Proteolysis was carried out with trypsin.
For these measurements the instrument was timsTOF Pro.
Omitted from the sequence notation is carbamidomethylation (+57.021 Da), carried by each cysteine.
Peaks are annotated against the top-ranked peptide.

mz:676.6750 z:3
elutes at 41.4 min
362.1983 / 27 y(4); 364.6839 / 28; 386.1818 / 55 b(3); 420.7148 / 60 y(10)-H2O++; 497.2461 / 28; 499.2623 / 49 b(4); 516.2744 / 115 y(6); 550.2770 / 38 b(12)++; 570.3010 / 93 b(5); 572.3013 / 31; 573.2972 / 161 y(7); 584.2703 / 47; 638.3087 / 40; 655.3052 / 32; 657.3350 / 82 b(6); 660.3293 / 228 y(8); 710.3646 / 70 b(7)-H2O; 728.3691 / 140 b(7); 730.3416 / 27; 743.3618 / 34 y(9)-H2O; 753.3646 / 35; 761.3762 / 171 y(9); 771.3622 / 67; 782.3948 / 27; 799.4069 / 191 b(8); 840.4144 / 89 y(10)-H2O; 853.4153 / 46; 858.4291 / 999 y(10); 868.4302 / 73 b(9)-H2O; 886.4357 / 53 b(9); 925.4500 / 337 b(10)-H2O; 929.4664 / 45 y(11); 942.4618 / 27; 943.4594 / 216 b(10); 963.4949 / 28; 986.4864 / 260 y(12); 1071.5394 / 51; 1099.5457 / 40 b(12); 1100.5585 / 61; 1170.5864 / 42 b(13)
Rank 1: TFHLASAASGVGAPTSGPGSAGK
ID confidence: 0.99
Other contenders: none found
Mods: none | Chemical formula: C87H138N26O30 | Intensity explained: 86% | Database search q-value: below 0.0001 | Protein: chitinase (LOC113094770, A0A6P6P4Z4)